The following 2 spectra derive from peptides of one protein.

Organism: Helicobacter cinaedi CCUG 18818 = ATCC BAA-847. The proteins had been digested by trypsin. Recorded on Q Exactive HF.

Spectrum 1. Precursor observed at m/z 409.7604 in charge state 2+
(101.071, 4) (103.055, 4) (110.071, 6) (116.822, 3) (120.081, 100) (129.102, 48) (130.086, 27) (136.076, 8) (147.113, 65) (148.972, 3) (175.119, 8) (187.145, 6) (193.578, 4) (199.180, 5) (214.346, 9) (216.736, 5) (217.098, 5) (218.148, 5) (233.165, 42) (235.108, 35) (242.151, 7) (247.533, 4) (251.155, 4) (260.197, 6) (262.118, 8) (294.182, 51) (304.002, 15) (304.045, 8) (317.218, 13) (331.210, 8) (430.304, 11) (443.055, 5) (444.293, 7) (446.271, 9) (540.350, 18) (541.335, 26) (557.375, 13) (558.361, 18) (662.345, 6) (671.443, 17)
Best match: FIQLGLK 0.99
Peak assignments: 101.07 immonium Q, 120.08 immonium F, 129.10 y(1)-H2O+, 130.09 y(1)-NH3+, 147.11 y(1)+, 233.17 a(2)+, 242.15 internal IQ, 260.20 y(2)+, 317.22 y(3)+, 430.30 y(4)+, 541.34 y(5)-NH3+, 558.36 y(5)+, 671.44 y(6)+

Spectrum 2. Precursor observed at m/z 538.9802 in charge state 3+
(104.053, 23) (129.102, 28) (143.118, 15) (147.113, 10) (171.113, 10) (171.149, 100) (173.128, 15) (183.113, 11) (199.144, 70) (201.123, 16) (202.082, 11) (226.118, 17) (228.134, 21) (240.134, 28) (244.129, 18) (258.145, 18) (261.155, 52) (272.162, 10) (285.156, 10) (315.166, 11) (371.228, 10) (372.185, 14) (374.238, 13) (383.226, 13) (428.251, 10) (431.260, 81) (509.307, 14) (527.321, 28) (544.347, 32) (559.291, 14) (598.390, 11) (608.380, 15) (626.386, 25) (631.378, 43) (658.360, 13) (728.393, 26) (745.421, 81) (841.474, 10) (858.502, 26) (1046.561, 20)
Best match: VVVTGLGMINSLGLNK 0.99
Peak assignments: 104.05 immonium M, 129.10 y(1)-H2O+, 143.12 internal GL-CO, 147.11 y(1)+, 171.11 internal GL, 171.15 a(2)+, 173.13 internal VT-CO, 183.11 internal VT-H2O, 199.14 b(2)+, 201.12 internal VT, 202.08 internal NS, 228.13 internal IN, 240.13 internal VTG-H2O, 244.13 y(2)-NH3+, 258.15 internal VTG, 261.16 y(2)+, 272.16 internal TGL, 285.16 internal GLN, 315.17 internal INS, 371.23 internal VTGL, 372.19 internal NSLG, 374.24 y(3)+, 428.25 internal INSL, 431.26 y(4)+, 527.32 y(5)-NH3+, 544.35 y(5)+, 598.39 a(7)+, 608.38 b(7)-H2O+, 626.39 b(7)+, 631.38 y(6)+, 728.39 y(7)-NH3+, 745.42 y(7)+, 841.47 y(8)-NH3+, 858.50 y(8)+, 1046.56 y(10)+

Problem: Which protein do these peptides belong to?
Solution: 3-oxoacyl-[acyl-carrier-protein] synthase 2 (fabF, A0AAI8MLC1).

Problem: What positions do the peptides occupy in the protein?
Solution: VVVTGLGMINSLGLNK (4-19), FIQLGLK (72-78).

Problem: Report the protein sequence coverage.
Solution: They account for 23 of the protein's 411 residues (6%).